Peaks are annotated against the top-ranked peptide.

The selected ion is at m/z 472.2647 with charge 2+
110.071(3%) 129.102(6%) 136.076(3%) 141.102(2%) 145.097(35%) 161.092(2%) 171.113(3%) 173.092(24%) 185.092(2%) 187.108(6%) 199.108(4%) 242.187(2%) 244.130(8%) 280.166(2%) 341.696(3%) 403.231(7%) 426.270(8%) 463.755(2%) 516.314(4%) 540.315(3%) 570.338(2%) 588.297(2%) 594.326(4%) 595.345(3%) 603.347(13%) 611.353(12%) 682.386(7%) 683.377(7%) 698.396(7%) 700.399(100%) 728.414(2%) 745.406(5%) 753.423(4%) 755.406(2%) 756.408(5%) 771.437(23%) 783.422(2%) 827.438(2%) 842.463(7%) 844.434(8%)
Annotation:
y(2) +AA 161.092
y(4) +KN 403.231
y(5) +L 516.314
y(6) +S 603.347
y(7) +P 700.399
y(8) +A 771.437
b(2) +TA 173.092
b(3) +A 244.130
y(7)-H2O 682.386
y(7)-NH3 683.377
y(7)-H2O²⁺ 341.696
y(8)-H2O 753.423
a(2) 145.097
precursor-NH3²⁺ 463.755
internal PS 185.092
internal LK 242.187
internal PSLK 426.270
internal PSLKN 540.315
internal PSLKNA 611.353
Match: TAAPSLKNAA
Confidence: 0.99
Error: +1.5 ppm | Neutral mass: 942.515 Da

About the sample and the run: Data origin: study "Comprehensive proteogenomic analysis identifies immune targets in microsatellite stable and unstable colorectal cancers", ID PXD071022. The sample material stems from Homo sapiens. Recorded for this sample: material: primary tumor tissue (colon); clinical group: colorectal adenocarcinoma; extract: HLA class I peptides (W6/32 immunoprecipitation). Undigested sample; no protease applied. Spectra were acquired on Orbitrap Ascend.